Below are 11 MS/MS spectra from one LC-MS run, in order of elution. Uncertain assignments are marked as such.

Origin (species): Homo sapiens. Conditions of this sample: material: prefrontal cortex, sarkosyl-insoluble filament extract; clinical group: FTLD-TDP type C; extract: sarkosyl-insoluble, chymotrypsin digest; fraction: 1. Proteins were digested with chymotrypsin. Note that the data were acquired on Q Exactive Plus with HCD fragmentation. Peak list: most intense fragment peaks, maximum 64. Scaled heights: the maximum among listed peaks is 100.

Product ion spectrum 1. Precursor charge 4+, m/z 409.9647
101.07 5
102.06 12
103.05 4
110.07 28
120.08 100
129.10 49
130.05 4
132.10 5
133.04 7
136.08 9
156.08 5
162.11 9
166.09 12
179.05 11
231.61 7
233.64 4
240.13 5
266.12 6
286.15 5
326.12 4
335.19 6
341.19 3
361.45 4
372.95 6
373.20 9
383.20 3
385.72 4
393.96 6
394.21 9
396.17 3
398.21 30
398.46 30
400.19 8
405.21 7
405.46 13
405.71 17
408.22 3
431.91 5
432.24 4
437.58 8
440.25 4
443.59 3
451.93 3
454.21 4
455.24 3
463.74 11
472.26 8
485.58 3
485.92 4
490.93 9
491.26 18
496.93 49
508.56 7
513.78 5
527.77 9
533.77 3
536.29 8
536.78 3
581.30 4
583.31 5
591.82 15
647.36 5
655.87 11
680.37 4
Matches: {"RENIREQQKKC(cam)F isolated at M+1": 0.99}
Mods: carbamidomethylation on C11; Matched intensity: 41%; Protein match: Breakpoint cluster region protein (BCR, P11274)
Peaks accounted for:
101.07  imm. Q
102.06  imm. E
120.08  imm. F
133.04  imm. C(cam)
166.09  y1
286.15  b2
326.12  y2
335.19  b5 2+
400.19  b3
405.21  prec-H2O 4+
405.46  prec-NH3 4+
405.71  prec-NH3 4+ isotope
437.58  b10 3+
454.21  y3
463.74  b7 2+
490.93  b11 3+
527.77  b8 2+
583.31  b9-NH3 2+
591.82  b9 2+
647.36  b10-NH3 2+
655.87  b10 2+

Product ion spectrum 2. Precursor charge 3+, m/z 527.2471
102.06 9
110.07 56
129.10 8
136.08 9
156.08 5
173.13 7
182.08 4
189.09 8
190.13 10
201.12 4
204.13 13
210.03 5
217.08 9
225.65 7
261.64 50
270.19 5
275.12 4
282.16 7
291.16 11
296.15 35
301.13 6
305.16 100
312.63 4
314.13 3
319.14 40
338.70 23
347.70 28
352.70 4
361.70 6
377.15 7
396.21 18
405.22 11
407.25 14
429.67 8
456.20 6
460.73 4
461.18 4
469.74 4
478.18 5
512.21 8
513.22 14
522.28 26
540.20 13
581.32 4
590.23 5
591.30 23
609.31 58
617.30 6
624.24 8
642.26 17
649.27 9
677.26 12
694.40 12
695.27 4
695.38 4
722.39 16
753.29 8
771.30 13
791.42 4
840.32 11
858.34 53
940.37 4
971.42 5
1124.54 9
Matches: {"RLHDSISEEGHHY": 0.99}
Mods: none; Precursor mass error: +1.2 ppm; Matched intensity: 79%; Protein match: Calcium/calmodulin-dependent protein kinase type II subunit alpha (CAMK2A, Q9UQM7)
Peaks accounted for:
102.06  imm. E
110.07  imm. H
136.08  imm. Y
173.13  int(SI-CO)
182.08  y1
189.09  int(SE-CO)
201.12  int(SI)
204.13  b3 2+
217.08  int(SE)
261.64  b4 2+
270.19  b2
275.12  int(HH)
296.15  b5-H2O 2+
301.13  y2-H2O
305.16  b5 2+
312.63  y5-H2O 2+
319.14  y2
352.70  b6-H2O 2+
361.70  b6 2+
377.15  y6-H2O 2+
396.21  b7-H2O 2+
405.22  b7 2+
407.25  b3
429.67  y7 2+
456.20  y3
460.73  b8-H2O 2+
469.74  b8 2+
513.22  y4
522.28  b4
581.32  a5
591.30  b5-H2O
609.31  b5
642.26  y5
694.40  a6
722.39  b6
753.29  y6-H2O
771.30  y6
791.42  b7-H2O
840.32  y7-H2O
858.34  y7
971.42  y8
1124.54  b10

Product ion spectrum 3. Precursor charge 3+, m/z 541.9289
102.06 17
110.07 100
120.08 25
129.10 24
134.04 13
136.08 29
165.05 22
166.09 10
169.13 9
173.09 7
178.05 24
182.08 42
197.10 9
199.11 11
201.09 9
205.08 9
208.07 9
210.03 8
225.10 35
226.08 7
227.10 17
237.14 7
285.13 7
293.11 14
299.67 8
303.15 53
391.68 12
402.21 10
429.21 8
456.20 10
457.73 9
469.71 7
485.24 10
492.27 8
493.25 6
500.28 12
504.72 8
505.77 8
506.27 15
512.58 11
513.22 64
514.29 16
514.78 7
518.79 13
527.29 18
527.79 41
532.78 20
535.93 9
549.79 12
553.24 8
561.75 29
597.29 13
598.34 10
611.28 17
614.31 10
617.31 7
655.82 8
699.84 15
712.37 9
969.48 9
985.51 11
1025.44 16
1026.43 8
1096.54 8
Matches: unidentified

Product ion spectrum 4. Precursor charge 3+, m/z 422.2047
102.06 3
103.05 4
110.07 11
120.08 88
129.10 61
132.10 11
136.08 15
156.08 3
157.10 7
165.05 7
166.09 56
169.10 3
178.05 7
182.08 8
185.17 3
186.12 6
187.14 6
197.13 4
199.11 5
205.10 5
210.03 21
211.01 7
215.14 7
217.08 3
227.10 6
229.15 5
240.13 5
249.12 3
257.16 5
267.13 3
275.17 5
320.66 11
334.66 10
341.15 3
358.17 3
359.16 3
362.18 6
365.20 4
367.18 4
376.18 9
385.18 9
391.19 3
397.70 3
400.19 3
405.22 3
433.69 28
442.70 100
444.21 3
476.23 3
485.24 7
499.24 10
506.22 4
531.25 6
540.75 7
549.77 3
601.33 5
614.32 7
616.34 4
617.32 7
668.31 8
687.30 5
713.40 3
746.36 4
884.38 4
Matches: {"ARSESHTDLTF isolated at M+1": 0.99}
Mods: none; Matched intensity: 57%; Protein match: NF-kappa-B-repressing factor (NKRF, O15226)
Peaks accounted for:
102.06  imm. E
110.07  imm. H
120.08  imm. F
166.09  y1
187.14  int(LT-CO)
197.13  int(LT-H2O)
215.14  int(LT)
217.08  int(SE)
249.12  y2-H2O
267.13  y2
334.66  b6 2+
358.17  y6-H2O 2+
367.18  y6 2+
376.18  b7-H2O 2+
385.18  b7 2+
433.69  b8-H2O 2+
442.70  b8 2+
444.21  b4
499.24  b9 2+
531.25  b5
540.75  b10-H2O 2+
549.77  b10 2+
668.31  b6
884.38  b8

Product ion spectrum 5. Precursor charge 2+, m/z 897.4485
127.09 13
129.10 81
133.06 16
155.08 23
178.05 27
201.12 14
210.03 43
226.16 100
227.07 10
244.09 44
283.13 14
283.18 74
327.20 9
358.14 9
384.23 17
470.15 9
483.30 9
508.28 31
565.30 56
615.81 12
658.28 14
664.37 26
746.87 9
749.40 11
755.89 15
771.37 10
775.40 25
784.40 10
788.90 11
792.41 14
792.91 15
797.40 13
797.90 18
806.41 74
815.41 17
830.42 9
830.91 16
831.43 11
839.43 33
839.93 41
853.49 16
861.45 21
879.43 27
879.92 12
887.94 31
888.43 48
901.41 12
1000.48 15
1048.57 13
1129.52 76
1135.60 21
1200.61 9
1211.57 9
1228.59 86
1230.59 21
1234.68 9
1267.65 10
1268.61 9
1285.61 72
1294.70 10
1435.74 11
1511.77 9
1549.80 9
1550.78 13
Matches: {"DQNSNVSRVEVGPKTY isolated at M+1": 0.99}
Mods: none; Matched intensity: 70%; Protein match: Major vault protein (MVP, Q14764)
Peaks accounted for:
127.09  int(GP-CO)
155.08  int(GP)
226.16  int(PK)
227.07  b2-NH3
244.09  b2
283.13  y2
283.18  int(GPK)
327.20  int(PKT)
358.14  b3
384.23  int(GPKT)
508.28  y4
565.30  y5
658.28  b6
664.37  y6
746.87  b14-H2O 2+
755.89  b14 2+
775.40  y14 2+
797.40  b15-H2O 2+
797.90  b15-NH3 2+
806.41  b15 2+
830.42  y15-H2O 2+
830.91  y15-NH3 2+
839.43  y15 2+
839.93  y15 2+ isotope
887.94  prec-H2O 2+
888.43  prec-NH3 2+
901.41  b8
1000.48  b9
1048.57  y9
1129.52  b10
1135.60  y10
1211.57  b11-NH3
1228.59  b11
1234.68  y11
1285.61  b12
1435.74  y13
1549.80  y14

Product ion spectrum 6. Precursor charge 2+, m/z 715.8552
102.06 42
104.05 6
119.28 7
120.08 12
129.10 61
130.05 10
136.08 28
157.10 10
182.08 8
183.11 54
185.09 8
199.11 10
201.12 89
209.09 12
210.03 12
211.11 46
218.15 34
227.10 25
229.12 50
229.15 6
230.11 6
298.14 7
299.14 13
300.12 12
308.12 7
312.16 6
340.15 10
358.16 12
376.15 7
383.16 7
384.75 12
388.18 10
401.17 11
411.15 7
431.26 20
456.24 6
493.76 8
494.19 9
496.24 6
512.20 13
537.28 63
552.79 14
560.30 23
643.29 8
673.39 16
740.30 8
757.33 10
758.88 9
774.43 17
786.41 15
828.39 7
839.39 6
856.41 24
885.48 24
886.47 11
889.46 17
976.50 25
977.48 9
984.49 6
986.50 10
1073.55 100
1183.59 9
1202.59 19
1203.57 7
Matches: {"EVEPSDTIENVKA": 0.99}
Mods: none; Precursor mass error: +1.5 ppm; Matched intensity: 59%
Peaks accounted for:
102.06  a1
157.10  int(PS-CO)
185.09  int(PS)
199.11  int(EP-CO)
201.12  a2
209.09  int(EP-H2O)
211.11  b2-H2O
218.15  y2
227.10  int(EP)
229.12  b2
300.12  int(PSD)
340.15  b3-H2O
358.16  b3
401.17  int(PSDT)
431.26  y4
456.24  int(IENV)
537.28  y10 2+
560.30  y5
643.29  int(PSDTIE)
673.39  y6
740.30  b7-H2O
774.43  y7
889.46  y8
976.50  y9
1073.55  y10
1202.59  y11

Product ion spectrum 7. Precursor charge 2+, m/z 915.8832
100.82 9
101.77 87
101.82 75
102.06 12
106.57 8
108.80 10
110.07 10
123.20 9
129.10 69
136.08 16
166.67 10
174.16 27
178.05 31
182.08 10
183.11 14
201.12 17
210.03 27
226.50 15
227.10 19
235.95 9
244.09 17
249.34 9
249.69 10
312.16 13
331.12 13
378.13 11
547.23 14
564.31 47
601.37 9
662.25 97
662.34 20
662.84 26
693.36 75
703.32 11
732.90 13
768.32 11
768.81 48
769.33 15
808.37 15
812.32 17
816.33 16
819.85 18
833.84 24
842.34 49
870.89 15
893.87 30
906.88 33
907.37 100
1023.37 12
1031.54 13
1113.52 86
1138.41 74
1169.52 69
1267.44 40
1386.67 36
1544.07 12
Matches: {"RC(cam)TEDMTEDELREF": 0.90}
Mods: carbamidomethylation on C2; Precursor mass error: -2.3 ppm; Matched intensity: 40%; Protein match: TAR DNA-binding protein 43 (TARDBP, Q13148)
Peaks accounted for:
102.06  imm. E
547.23  b4
564.31  y4
662.25  b5
693.36  y5
768.81  b12 2+
808.37  y6
906.88  prec-H2O 2+
907.37  prec-NH3 2+
1023.37  b8
1138.41  b9
1169.52  y9
1267.44  b10

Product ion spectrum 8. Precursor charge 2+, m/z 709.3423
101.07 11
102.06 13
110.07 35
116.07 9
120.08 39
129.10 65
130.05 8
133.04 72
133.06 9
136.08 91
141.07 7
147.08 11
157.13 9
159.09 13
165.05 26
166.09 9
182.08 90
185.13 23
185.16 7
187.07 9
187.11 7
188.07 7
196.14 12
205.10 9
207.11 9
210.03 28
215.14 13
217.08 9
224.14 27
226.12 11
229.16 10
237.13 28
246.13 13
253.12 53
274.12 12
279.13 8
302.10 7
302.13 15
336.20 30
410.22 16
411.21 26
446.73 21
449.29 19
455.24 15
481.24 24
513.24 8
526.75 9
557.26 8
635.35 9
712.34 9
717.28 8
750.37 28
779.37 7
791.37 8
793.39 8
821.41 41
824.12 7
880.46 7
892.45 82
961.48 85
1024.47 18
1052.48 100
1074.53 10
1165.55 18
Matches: {"VHVIGEDAAC(cam)IAY": 0.99}
Mods: carbamidomethylation on C10; Precursor mass error: -0.5 ppm; Matched intensity: 57%
Peaks accounted for:
102.06  imm. E
110.07  imm. H
133.04  imm. C(cam)
136.08  imm. Y
157.13  int(IA-CO)
182.08  y1
185.13  int(IA)
187.07  int(GE)
237.13  b2
246.13  int(C(cam)I-CO)
253.12  y2
274.12  int(C(cam)I)
336.20  b3
411.21  b8 2+
446.73  b9 2+
449.29  b4
526.75  b10 2+
635.35  b6
750.37  b7
821.41  b8
892.45  b9
1052.48  b10
1165.55  b11

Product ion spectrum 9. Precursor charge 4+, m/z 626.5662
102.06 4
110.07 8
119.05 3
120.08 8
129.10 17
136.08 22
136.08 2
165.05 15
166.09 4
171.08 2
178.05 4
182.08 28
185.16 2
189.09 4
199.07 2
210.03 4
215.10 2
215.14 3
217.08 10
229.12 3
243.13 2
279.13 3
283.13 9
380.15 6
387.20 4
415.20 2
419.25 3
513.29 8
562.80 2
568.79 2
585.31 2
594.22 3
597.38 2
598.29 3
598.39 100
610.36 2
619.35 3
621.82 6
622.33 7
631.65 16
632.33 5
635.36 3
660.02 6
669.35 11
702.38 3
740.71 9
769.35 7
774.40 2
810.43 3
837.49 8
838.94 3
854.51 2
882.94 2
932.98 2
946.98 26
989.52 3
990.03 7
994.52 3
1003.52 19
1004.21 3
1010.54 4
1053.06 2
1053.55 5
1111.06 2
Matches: {"GPEREAEPAKEARVVGSELVDTY isolated at M+1": 0.90}
Mods: none; Matched intensity: 38%; Protein match: Nischarin (NISCH, Q9Y2I1)
Peaks accounted for:
102.06  imm. E
136.08  imm. Y
182.08  y1
283.13  y2
380.15  y3-H2O
621.82  prec-H2O 4+
631.65  b18 3+
669.35  b19 3+
702.38  b20 3+
740.71  b21 3+
769.35  b7
774.40  b22 3+
810.43  b15 2+
838.94  b16 2+
946.98  b18 2+
994.52  b19-H2O 2+
1003.52  b19 2+
1053.06  b20 2+

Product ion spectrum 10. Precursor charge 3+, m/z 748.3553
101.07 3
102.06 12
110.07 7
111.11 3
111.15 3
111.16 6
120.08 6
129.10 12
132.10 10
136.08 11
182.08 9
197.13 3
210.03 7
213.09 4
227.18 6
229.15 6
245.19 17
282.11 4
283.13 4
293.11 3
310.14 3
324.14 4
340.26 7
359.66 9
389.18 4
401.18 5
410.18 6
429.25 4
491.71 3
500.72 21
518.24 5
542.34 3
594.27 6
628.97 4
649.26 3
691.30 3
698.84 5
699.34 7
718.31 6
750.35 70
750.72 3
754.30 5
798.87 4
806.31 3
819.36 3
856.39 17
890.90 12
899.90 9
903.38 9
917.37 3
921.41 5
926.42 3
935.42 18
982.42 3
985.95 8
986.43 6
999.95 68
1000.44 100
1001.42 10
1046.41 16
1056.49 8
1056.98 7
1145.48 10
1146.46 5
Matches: {"ASEDGRC(cam)IREIPDPDSAELL": 0.90}
Mods: carbamidomethylation on C7; Precursor mass error: -4.2 ppm; Matched intensity: 55%; Protein match: WD repeat-containing protein 13 (WDR13, Q9H1Z4)
Peaks accounted for:
102.06  imm. E
132.10  y1
227.18  y2-H2O
245.19  y2
310.14  int(PDP)
750.35  b13 2+
798.87  b14 2+
856.39  b15 2+
890.90  b16-H2O 2+
899.90  b16 2+
926.42  b17-H2O 2+
935.42  b17 2+
999.95  b18 2+
1000.44  b18 2+ isotope
1056.49  b19 2+

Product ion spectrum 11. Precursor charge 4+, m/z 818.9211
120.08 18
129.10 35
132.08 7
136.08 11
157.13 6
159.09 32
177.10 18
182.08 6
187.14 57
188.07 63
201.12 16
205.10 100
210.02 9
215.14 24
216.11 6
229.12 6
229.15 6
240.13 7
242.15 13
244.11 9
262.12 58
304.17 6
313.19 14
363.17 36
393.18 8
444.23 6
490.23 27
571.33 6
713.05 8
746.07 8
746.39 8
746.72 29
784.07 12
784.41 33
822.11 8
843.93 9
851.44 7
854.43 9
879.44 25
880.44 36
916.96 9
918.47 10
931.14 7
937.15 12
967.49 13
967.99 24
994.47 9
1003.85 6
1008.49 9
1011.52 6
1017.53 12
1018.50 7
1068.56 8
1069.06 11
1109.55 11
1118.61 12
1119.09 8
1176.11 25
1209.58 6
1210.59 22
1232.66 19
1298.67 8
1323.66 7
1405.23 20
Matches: {"TLAEDILRKTPVKEPN(deam)SENVDISSGGGVTGW isolated at M+2": 0.50, "TLAEDILRKTPVKEPNSEN(deam)VDISSGGGVTGW isolated at M+2": 0.35}
Protein match: Ras-related protein Rab-10 (RAB10, P61026)
Peaks accounted for (best match):
159.09  imm. W
187.14  a2
201.12  int(IS)
205.10  y1
215.14  b2
229.12  int(DI)
244.11  y2-H2O
262.12  y2
363.17  y3
444.23  y4-H2O
571.33  b10 2+
713.05  b19 3+
746.07  b20 3+
784.41  b21 3+
822.11  b22 3+
937.15  b27 3+
1003.85  b29 3+
1069.06  b19 2+
1118.61  b20 2+
1176.11  b21 2+
1232.66  b22 2+
1405.23  b27 2+